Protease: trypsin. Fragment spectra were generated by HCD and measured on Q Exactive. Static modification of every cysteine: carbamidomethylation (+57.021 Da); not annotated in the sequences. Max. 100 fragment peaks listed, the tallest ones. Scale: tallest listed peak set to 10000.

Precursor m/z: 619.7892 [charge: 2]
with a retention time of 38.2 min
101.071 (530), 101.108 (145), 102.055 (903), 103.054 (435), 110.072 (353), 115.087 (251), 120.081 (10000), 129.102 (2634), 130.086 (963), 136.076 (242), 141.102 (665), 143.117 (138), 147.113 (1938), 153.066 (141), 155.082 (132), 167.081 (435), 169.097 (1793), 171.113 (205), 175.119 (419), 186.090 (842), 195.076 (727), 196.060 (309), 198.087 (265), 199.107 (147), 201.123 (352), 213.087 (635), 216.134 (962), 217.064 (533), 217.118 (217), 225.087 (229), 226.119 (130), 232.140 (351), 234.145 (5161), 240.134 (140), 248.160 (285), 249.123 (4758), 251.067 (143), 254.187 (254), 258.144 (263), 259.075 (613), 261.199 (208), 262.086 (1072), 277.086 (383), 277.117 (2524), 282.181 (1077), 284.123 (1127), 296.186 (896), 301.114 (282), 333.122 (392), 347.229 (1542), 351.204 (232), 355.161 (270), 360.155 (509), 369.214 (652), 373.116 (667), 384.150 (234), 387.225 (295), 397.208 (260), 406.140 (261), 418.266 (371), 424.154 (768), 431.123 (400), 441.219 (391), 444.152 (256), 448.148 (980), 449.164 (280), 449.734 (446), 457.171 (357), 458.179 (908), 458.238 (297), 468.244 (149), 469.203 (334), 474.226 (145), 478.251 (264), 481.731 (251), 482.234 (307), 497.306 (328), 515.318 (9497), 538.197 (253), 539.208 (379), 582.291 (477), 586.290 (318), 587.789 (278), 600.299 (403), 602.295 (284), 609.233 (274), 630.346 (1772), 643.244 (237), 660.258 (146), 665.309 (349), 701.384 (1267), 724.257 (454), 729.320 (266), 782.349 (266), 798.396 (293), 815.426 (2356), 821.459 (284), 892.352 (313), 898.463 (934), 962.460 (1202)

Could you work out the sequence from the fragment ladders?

The uncharged mass of the precursor at m/z 619.7892 (2+) is 1237.564 Da.

From the C-terminus, the y series, with water plus one proton (19.018) as its origin:
y1 147.113: +128.095 = K
y2 234.145: +87.032 = S
y3 347.229: +113.084 = L/I
y4 418.266: +71.037 = A
y5 515.318: +97.052 = P
y6 630.346: +115.028 = D
y7 701.384: +71.038 = A
y8 815.426: +114.042 = N
y9 962.460: +147.034 = M(+15.99)
Subtracting the last y ion from MH+: 276.11 = a gap (could be E + F, in either order)

Reading from the N-terminal end, the b series starts at a proton (1.007):
b2 277.117: +276.110 = a gap (could be E + F, in either order)
b3 424.154: +147.037 = M(+15.99)
b4 538.197: +114.043 = N
b5 609.233: +71.036 = A
b6 724.257: +115.024 = D
b8 892.352: +168.095 = a gap (could be A + P, in either order)
From the last b ion to the whole peptide (MH+, less water): 328.21 = a gap, left open

Together the steps give <gap 276.110>M[Oxidation]NADPALSK, with each open stretch written as its mass. L is written for L/I.

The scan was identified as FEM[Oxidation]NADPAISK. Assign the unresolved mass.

- FE: calculated 276.111, observed 276.110
Its calculated mass is 1237.565 Da, and the precursor gives 1237.564.

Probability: 0.99
Peak identities: 120.081 -> Imm-F | 515.318 -> y_5 | 234.145 -> y_2 | 249.123 -> a_2 | 129.102 -> y_1-H2O | 277.117 -> b_2 | 815.426 -> y_8 | 147.113 -> y_1 | 169.097 -> int. PA | 630.346 -> y_6 | 347.229 -> y_3 | 701.384 -> y_7 | 962.460 -> y_9 | 284.123 -> int. ADP | 282.181 -> int. PAI | 262.086 -> int. M[Oxidation]N | 448.148 -> int. M[Oxidation]NAD | 130.086 -> y_1-NH3 | 216.134 -> y_2-H2O | 898.463 -> y_9-CH4SO | 102.055 -> Imm-E | 424.154 -> b_3 | 141.102 -> int. PA-CO | 369.214 -> int. PAIS | 213.087 -> int. DP | 259.075 -> int. EM[Oxidation]-H2O | 360.155 -> b_3-CH4SO | 724.257 -> b_6 | 449.734 -> y_9-CH4SO²⁺ | 333.122 -> int. M[Oxidation]NA | 277.086 -> int. EM[Oxidation] | 418.266 -> y_4 | 201.123 -> int. IS | 497.306 -> y_5-H2O | 892.352 -> b_8 | 798.396 -> y_8-NH3 | 301.114 -> int. NAD | 587.789 -> precursor-CH4SO²⁺ | 609.233 -> b_5 | 355.161 -> int. ADPA | 406.140 -> b_3-H2O | 397.208 -> int. DPAI | 538.197 -> b_4 | 481.731 -> y_9²⁺ | 217.118 -> y_2-NH3 | 660.258 -> b_6-CH4SO | 101.108 -> Imm-K